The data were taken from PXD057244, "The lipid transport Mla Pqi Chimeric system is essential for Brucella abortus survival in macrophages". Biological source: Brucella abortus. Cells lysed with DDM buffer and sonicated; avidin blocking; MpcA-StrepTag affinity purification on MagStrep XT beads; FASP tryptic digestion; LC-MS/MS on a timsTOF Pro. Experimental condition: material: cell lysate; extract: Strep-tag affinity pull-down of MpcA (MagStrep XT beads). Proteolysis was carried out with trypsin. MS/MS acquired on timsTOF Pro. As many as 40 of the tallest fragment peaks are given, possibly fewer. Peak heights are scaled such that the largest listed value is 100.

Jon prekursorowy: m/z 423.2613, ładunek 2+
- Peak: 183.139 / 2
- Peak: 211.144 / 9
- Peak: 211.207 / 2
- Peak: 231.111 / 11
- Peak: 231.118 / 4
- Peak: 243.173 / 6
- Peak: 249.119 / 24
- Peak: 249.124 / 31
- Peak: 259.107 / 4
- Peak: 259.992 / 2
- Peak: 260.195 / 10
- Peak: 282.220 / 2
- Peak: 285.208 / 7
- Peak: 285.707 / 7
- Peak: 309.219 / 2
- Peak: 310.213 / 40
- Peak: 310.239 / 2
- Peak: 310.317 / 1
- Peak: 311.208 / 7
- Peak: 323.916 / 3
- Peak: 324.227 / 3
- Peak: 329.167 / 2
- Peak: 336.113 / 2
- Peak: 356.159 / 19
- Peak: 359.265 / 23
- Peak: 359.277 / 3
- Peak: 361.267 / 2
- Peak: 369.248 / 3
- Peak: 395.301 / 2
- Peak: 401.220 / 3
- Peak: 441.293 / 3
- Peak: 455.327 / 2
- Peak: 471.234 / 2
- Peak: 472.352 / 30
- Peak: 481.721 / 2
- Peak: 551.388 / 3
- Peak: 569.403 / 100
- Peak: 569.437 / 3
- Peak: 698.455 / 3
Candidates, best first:
#1 EFPLVIK, 99%
Modified residues: none
Elemental formula: C42H68N8O10
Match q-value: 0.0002
Protein match: Translation initiation factor IF-2 (infB, Q57AA0)
Protein positions: 758-764
Fragment matches:
- Peak: 183.139 / 2 = ?
- Peak: 211.144 / 9 = PL internal
- Peak: 211.207 / 2 = ?
- Peak: 231.111 / 11 = ?
- Peak: 231.118 / 4 = ?
- Peak: 243.173 / 6 = y2-17
- Peak: 249.119 / 24 = ?
- Peak: 249.124 / 31 = a2
- Peak: 259.107 / 4 = b2-18
- Peak: 259.992 / 2 = ?
- Peak: 260.195 / 10 = y2
- Peak: 282.220 / 2 = ?
- Peak: 285.208 / 7 = y5^2
- Peak: 285.707 / 7 = ?
- Peak: 309.219 / 2 = ?
- Peak: 310.213 / 40 = PLV internal
- Peak: 310.239 / 2 = ?
- Peak: 310.317 / 1 = ?
- Peak: 311.208 / 7 = ?
- Peak: 323.916 / 3 = ?
- Peak: 324.227 / 3 = ?
- Peak: 329.167 / 2 = ?
- Peak: 336.113 / 2 = ?
- Peak: 356.159 / 19 = b3-18
- Peak: 359.265 / 23 = y3
- Peak: 359.277 / 3 = ?
- Peak: 361.267 / 2 = ?
- Peak: 369.248 / 3 = ?
- Peak: 395.301 / 2 = ?
- Peak: 401.220 / 3 = ?
- Peak: 441.293 / 3 = ?
- Peak: 455.327 / 2 = y4-17
- Peak: 471.234 / 2 = ?
- Peak: 472.352 / 30 = y4
- Peak: 481.721 / 2 = ?
- Peak: 551.388 / 3 = ?
- Peak: 569.403 / 100 = y5
- Peak: 569.437 / 3 = ?
- Peak: 698.455 / 3 = ?